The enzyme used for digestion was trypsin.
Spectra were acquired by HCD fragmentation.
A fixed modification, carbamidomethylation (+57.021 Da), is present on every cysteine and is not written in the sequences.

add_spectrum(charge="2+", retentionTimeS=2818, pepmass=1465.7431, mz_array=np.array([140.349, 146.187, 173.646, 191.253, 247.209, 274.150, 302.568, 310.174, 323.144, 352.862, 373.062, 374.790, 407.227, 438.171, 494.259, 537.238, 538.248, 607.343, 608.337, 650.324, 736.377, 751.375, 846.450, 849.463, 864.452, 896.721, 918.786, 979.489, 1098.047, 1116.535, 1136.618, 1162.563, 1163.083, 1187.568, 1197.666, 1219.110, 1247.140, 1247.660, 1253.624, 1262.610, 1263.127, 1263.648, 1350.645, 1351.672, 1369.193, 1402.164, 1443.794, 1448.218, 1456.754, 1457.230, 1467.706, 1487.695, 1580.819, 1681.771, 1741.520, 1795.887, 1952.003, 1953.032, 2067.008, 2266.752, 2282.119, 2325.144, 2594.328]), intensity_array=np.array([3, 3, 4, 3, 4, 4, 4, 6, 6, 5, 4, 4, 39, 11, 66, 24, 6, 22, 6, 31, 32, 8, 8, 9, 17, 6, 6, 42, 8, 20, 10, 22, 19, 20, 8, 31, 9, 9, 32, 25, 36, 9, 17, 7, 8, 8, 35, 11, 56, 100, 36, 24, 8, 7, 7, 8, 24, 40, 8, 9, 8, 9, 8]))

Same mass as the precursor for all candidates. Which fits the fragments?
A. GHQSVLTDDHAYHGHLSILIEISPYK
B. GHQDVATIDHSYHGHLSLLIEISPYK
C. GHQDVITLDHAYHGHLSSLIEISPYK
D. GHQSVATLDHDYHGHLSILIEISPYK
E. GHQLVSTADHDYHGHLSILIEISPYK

C
In terms of matched b and y ions, the counts are 11 for A, 14 for B, 28 for C, 11 for D and 11 for E.

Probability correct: 99%
Fragment assignments: 1457.23 is precursor-NH3^2+ | 494.26 is y4 | 1456.75 is precursor-H2O^2+ | 979.49 is b9 | 407.23 is y3 | 1443.79 is y13 | 1253.62 is b23-H2O^2+ | 736.38 is y6 | 650.32 is b6 | 1219.11 is b22^2+ | 1262.61 is b23^2+ | 1952.00 is y17 | 537.24 is b5 | 1487.70 is b13 | 607.34 is y5 | 1162.56 is b21^2+ | 1187.57 is b11 | 1116.54 is b10 | 1350.65 is b12 | 864.45 is b8 | 438.17 is b4 | 1136.62 is y10 | 1247.14 is y22^2+ | 849.46 is y7 | 2067.01 is y18 | 751.38 is b7 | 1580.82 is y14 | 846.45 is b8-H2O | 1098.05 is b20^2+ | 1681.77 is b15 | 310.17 is y2 | 323.14 is b3